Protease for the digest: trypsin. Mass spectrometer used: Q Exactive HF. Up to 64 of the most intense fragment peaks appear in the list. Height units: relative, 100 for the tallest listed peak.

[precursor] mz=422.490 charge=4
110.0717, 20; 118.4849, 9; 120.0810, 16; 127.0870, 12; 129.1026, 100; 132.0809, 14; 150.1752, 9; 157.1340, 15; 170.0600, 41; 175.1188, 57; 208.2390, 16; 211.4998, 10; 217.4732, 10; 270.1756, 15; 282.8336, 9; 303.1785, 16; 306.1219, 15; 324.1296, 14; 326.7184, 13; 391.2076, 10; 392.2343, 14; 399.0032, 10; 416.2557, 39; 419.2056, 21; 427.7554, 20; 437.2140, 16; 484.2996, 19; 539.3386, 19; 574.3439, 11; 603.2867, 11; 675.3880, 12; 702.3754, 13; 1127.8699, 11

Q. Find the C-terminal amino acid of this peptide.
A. Arginine, R.

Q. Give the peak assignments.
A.
  175.1188 y1 +R
  539.3386 y4 +HVK
  270.1756 y4++
  326.7184 y5++ +I
  392.2343 y6++ +M
  427.7554 y7++ +A
  484.2996 y8++ +L
  324.1296 b3 +EGH
  437.2140 b4 +L
  306.1219 b3-H2O
  419.2056 b4-H2O
  603.2867 b6-H2O
  110.0717 immonium H

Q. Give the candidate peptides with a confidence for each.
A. EGHLPSVLAMIHVKR
Match confidence: fairly confident
Close rivals: n/a

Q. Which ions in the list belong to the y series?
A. y1, y4, y5, y6, y7 and y8.

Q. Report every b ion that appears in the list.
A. b3 and b4.

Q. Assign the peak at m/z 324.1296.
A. You are looking at b3 at m/z 324.1296, which corresponds to the first 3 residues (EGH), charge 1+.

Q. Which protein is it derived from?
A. Large neutral amino acids transporter small subunit 2 (SLC7A8, Q9UHI5), residues 347 to 361.